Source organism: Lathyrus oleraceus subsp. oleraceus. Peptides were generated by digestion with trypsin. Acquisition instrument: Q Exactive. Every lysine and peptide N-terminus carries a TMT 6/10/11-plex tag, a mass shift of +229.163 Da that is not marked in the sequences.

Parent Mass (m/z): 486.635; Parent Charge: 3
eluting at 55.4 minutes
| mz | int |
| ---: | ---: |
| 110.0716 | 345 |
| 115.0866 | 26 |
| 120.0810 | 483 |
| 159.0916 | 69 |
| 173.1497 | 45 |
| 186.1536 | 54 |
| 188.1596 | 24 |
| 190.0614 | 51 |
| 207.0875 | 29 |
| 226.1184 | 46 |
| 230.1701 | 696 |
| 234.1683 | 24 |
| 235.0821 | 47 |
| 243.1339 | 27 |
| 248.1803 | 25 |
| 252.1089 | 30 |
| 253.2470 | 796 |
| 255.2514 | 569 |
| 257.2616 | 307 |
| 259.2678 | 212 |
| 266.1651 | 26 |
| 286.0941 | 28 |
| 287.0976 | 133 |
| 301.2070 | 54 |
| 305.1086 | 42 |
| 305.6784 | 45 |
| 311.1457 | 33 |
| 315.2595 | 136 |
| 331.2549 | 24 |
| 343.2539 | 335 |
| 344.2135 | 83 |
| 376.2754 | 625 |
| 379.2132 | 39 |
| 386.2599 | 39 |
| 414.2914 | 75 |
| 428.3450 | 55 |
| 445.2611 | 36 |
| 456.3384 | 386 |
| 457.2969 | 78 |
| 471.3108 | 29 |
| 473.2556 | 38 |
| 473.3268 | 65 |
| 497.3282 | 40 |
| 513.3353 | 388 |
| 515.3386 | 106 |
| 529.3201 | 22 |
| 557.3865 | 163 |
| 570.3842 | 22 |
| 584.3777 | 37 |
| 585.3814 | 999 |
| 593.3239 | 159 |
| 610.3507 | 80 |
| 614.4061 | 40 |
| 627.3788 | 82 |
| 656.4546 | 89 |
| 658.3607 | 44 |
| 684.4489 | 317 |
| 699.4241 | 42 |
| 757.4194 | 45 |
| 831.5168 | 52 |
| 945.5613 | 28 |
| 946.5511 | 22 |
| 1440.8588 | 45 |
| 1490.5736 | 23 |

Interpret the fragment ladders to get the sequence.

Converting the precursor at m/z 486.635 (3+) to neutral mass gives 1456.883 Da.

y fragments, read from the C-terminus, starting with one water and one proton (19.018):
y1 376.2754: +357.2576 = K(+229.16)
y2 513.3353: +137.0599 = H
y3 627.3788: +114.0435 = N
Last y ion to whole peptide (MH+): 830.51 = a gap of unknown composition

In the b series, reading runs from the N-terminus and begins at a proton (1.007):
b1 343.2539: +342.2466 = L/I with the terminal +229.16
b2 456.3384: +113.0845 = L/I
b3 585.3814: +129.0430 = E
b4 684.4489: +99.0675 = V
b5 831.5168: +147.0679 = F
b6 945.5613: +114.0445 = N
From the end of the b ladder to the whole peptide (MH+, less water): 494.32 = a gap that fits H + K(+229.16) (order open)

The peptide matched here is LLEVFNHK; its mass is calculated as 1456.881 Da. Caveat: nothing in these steps tells L from I.

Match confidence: 99%
Annotation: {"b3": 585.3814, "whole tag": 230.1701, "y1": 376.2754, "immonium F": 120.0810, "y2": 513.3353, "b2": 456.3384, "immonium H": 110.0716, "b1": 343.2539, "b4": 684.4489, "a3": 557.3865, "a1": 315.2595, "a4": 656.4546, "y3": 627.3788, "y3-NH3": 610.3507, "a2": 428.3450, "b5": 831.5168, "y4-NH3": 757.4194, "y3-NH3 2+": 305.6784, "y4-NH3 2+": 379.2132, "internal-NH": 252.1089, "b6": 945.5613, "internal-LE": 243.1339}